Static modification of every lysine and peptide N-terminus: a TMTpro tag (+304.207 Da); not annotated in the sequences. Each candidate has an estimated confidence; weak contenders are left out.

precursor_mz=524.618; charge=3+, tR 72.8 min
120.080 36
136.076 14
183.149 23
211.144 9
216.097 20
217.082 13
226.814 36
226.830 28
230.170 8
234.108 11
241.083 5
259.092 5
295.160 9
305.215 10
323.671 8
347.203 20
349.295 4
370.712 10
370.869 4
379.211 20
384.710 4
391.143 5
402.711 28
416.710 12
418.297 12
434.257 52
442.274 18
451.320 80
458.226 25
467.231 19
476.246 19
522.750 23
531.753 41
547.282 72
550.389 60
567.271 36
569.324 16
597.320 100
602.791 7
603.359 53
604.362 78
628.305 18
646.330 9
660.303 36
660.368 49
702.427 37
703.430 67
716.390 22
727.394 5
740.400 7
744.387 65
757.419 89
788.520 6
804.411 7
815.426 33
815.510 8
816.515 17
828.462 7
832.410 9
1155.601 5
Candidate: EYFAPLAEATR
Estimated probability: 99%
Modified residues: only the fixed ones; Share of listed intensity explained: 43%; Bonds covered: 8 of 10; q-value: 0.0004; Measured neutral mass: 1570.832 Da; Residues whose order the peaks leave open: A9-R11
Peak identities: 597.32 -> b2, 757.42 -> y7, 547.28 -> y5, 744.39 -> b3, 434.26 -> b1, 660.37 -> y6, 120.08 -> immonium F, 815.43 -> b4, 183.15 -> int PL-CO, 716.39 -> a3, 379.21 -> y7++, 347.20 -> y3, 476.25 -> y4, 569.32 -> a2, 136.08 -> immonium Y, 305.22 -> intact tag, 211.14 -> int PL, 740.40 -> y7-NH3, 828.46 -> y8

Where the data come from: The peptides come from proteins digested with trypsin. Measurements were performed with Orbitrap Fusion Lumos as the instrument.